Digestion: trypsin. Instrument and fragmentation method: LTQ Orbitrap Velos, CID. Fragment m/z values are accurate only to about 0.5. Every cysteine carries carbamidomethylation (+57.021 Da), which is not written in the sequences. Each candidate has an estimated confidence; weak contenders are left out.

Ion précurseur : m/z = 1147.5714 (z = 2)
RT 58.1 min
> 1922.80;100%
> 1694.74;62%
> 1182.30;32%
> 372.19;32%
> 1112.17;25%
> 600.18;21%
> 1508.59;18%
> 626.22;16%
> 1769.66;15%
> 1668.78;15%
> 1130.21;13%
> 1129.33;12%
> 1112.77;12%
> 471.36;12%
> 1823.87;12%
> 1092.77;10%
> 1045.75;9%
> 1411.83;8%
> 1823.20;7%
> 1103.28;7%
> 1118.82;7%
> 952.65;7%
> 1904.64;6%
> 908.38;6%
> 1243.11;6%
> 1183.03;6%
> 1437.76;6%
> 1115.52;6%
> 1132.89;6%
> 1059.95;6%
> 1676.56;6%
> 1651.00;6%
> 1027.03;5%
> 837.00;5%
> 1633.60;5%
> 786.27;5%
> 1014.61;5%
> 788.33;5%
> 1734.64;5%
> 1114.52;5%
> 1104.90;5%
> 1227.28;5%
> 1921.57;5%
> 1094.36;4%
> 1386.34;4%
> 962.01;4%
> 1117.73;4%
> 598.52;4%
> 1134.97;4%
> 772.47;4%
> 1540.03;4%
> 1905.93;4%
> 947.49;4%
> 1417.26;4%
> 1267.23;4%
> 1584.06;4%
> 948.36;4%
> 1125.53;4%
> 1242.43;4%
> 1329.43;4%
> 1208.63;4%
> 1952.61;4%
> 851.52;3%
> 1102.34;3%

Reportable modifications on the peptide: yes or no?
None.

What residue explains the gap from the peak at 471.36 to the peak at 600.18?
Observed 128.82, residue mass 129.04, matched to glutamate (E).

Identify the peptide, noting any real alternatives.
{"TIYFTPNAGFPEVASVEVPAGQ": "99%"}

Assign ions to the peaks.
{"1922.80": "b18", "1694.74": "b16", "1182.30": "y12", "372.19": "y4", "1112.17": "b10", "600.18": "y6", "1508.59": "b14", "626.22": "b5", "1769.66": "y18", "1668.78": "y17", "471.36": "y5", "1823.87": "b17", "908.38": "b8", "1437.76": "b13", "786.27": "y8", "1094.36": "b10-H2O", "1905.93": "b18-NH3", "947.49": "b9-H2O", "1329.43": "y13"}

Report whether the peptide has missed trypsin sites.
None present.

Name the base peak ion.
Ion b18 is the peak at m/z 1922.80: the first 18 residues (TIYFTPNAGFPEVASVEV), charge 1+.

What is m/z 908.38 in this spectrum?
At m/z 908.38: b8, corresponding to the first 8 residues (TIYFTPNA), charge 1+.